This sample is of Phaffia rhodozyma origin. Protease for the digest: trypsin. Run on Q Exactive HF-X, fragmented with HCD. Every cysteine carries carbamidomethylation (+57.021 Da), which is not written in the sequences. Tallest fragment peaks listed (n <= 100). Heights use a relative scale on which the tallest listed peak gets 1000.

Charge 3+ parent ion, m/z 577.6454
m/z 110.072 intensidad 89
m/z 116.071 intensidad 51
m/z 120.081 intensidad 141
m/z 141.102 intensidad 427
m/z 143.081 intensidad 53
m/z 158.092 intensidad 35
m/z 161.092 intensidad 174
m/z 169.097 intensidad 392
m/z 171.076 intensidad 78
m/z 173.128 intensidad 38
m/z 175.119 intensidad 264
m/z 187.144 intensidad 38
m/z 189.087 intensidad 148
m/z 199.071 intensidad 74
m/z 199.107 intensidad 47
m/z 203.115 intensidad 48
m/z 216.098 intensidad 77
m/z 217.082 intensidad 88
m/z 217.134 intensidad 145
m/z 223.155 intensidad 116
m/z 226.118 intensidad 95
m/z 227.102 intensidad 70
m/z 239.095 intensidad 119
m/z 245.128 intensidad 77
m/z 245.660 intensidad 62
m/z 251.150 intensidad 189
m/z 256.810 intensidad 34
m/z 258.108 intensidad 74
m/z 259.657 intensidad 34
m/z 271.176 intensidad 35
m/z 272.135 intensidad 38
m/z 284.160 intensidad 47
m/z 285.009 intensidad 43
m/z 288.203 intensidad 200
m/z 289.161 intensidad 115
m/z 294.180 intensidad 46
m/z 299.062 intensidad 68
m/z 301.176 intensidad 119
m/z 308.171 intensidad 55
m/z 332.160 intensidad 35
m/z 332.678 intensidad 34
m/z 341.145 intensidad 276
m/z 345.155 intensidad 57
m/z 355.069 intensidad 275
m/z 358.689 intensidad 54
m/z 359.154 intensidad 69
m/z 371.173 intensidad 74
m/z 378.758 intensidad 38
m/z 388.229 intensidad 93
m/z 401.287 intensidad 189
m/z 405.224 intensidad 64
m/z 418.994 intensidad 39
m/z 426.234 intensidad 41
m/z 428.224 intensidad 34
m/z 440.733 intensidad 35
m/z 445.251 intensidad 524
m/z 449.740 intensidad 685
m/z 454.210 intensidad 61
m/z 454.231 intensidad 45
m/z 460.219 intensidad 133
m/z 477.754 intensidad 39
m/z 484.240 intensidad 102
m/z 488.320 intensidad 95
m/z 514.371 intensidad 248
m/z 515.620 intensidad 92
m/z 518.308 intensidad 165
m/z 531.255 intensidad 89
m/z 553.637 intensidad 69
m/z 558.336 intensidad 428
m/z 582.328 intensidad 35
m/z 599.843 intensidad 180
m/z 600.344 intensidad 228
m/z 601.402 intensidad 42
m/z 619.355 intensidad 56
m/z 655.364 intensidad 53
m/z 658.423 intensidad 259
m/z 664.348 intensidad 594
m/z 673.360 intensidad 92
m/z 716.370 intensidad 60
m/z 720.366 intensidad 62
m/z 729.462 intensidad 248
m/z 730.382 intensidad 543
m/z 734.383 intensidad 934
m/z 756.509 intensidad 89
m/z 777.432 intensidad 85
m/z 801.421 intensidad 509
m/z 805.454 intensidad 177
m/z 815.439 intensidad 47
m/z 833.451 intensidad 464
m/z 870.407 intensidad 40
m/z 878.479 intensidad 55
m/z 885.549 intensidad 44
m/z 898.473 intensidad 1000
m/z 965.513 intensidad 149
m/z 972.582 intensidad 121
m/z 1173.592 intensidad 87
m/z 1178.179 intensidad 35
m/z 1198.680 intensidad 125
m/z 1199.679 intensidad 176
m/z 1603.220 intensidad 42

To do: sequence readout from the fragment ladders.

The precursor at m/z 577.6454, charge 3+, has a neutral mass of 1729.914 Da.

y-ion ladder, read starting at the C-terminus, from H2O plus a proton (19.018):
y1 175.119: +156.101 = R
y 289.161: +114.042 = perhaps N, or G + G
y 388.229: +99.068 = V
y 445.251: +57.022 = G
y 558.336: +113.085 = L/I
y 673.360: +115.024 = D
y 730.382: +57.022 = G
y 801.421: +71.039 = A
y 898.473: +97.052 = P
Subtract the last y ion from the whole peptide (MH+): 832.45 = a gap that this step does not resolve

b fragments, read from the N-terminus, starting with one proton (1.007):
b2 251.150: +250.143 = a gap that could be H + L/I
b3 308.171: +57.021 = G
b4 405.224: +97.053 = P
b5 518.308: +113.084 = L/I
b6 619.355: +101.047 = T
b7 734.383: +115.028 = D
b8 833.451: +99.068 = V
b 1173.592: +340.141 = a gap that this step does not resolve

Combined: [gap 250.143]GPLTDVPAGDLGV[gap 114.042]R. These steps give only the mass of each gap. L = Leu or Ile.

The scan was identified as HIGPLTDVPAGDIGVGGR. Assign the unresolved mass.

The gap of 250.143 is HI, calculated 250.143.
The gap of 114.042 is GG, calculated 114.043.
Calculated mass 1729.911 Da; observed 1729.914 Da.

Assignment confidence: 0.99
Annotated peaks: immonium H (110.072) | internal-PA-CO (141.102) | y1-NH3 (158.092) | internal-PA (169.097) | y1 (175.119) | internal-TD-CO (189.087) | internal-TD-H2O (199.071) | b4^2+ (203.115) | internal-TD (217.082) | a2 (223.155) | internal-PAG (226.118) | b2 (251.150) | b5^2+ (259.657) | y3-NH3 (272.135) | y3 (289.161) | b6-H2O^2+ (301.176) | b3 (308.171) | internal-PAGD (341.145) | b7-H2O^2+ (358.689) | y4 (388.229) | b4 (405.224) | y5-NH3 (428.224) | y10-H2O^2+ (440.733) | y5 (445.251) | y10^2+ (449.740) | internal-PAGDI (454.231) | b5 (518.308) | y6 (558.336) | b6 (619.355) | y7 (673.360) | b7-H2O (716.370) | y8 (730.382) | b7 (734.383) | y9 (801.421) | a8 (805.454) | b8-H2O (815.439) | b8 (833.451) | y10 (898.473) | b12 (1173.592)